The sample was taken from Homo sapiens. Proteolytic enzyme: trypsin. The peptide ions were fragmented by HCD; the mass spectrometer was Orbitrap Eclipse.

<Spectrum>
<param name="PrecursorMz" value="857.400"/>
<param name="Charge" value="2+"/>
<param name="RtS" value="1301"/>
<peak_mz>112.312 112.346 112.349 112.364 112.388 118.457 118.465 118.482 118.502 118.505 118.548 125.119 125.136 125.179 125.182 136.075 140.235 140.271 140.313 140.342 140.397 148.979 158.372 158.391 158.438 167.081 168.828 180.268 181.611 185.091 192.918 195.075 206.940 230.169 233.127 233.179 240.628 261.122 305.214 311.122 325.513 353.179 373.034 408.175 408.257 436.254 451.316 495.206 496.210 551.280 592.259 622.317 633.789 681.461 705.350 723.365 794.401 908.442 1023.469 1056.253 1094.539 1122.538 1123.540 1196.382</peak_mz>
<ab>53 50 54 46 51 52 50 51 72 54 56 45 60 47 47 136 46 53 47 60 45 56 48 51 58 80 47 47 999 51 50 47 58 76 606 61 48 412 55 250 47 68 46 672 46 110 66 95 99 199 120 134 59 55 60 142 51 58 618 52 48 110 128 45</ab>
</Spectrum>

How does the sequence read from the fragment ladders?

The precursor has m/z 857.400 and charge 2+, which gives a neutral mass of 1712.785 Da.

Reading from the C-terminal end, the y series starts at water plus a proton (19.018):
y2 311.122: +292.104 = a gap that may be E + Y (this step gives no order)
y3 408.175: +97.053 = P
y4 495.206: +87.031 = S
y5 592.259: +97.053 = P
From the last y ion up to MH+: 1121.53 = a gap, left open

The b series goes from the N-terminus, and its starting value is a proton (1.007):
b1 436.254: +435.247 = M with the terminal +304.21
b2 551.280: +115.026 = D
b3 622.317: +71.037 = A
b4 723.365: +101.048 = T
b5 794.401: +71.036 = A
b6 908.442: +114.041 = N
b7 1023.469: +115.027 = D
b8 1122.538: +99.069 = V

The steps fix (+304.21)-MDATANDVPSP[gap 292.104], where a mass stands for residues that they leave open.

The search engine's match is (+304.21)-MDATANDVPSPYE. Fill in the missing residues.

YE accounts for the 292.104 gap (calc. 292.106).
Peptide mass: 1712.789 Da (calculated).

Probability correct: 99%
Matched peaks: Y immonium = 136.075; tag ion = 305.214; y(2) = 311.122; y(3) = 408.175; a(1) = 408.257; b(1) = 436.254; y(4) = 495.206; b(2) = 551.280; y(5) = 592.259; b(3) = 622.317; b(4)-H2O = 705.350; b(4) = 723.365; b(5) = 794.401; b(6) = 908.442; b(7) = 1023.469; a(8) = 1094.539; b(8) = 1122.538; b(8) iso1 = 1123.540